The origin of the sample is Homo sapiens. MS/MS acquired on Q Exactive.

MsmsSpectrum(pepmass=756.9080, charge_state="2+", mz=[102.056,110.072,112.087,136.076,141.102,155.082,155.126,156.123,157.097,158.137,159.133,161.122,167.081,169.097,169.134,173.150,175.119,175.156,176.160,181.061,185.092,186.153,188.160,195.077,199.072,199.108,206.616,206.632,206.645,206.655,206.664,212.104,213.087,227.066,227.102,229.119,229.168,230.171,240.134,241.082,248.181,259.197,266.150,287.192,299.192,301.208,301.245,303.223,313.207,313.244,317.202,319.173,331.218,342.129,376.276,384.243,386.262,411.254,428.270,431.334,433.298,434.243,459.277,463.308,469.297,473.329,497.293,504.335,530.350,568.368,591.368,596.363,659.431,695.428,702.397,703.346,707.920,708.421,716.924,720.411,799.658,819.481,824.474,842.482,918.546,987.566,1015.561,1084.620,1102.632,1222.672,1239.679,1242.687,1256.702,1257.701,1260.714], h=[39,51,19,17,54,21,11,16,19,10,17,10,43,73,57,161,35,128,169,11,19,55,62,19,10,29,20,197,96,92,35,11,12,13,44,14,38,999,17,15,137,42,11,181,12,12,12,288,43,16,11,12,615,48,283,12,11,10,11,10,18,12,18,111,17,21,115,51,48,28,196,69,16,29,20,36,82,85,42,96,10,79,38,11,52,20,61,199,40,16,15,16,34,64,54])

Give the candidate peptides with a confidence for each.
[+229.1629]-TPS[+79.9663]VVESQK[+229.1629]
Estimated confidence: near certain

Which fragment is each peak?
376.276  y1
504.335  y2
591.368  y3
720.411  y4
819.481  y5
918.546  y6
331.218  b1
428.270  b2
702.397  y4-H2O
987.566  y7-H3PO4
1084.620  y8-H3PO4
497.293  b3-H3PO4
596.363  b4-H3PO4
695.428  b5-H3PO4
824.474  b6-H3PO4
303.223  a1
707.920  p-H3PO4++
102.056  imm E
230.171  cleaved tag
708.421  p-H3PO4++ 13C

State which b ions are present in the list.
b1 and b2.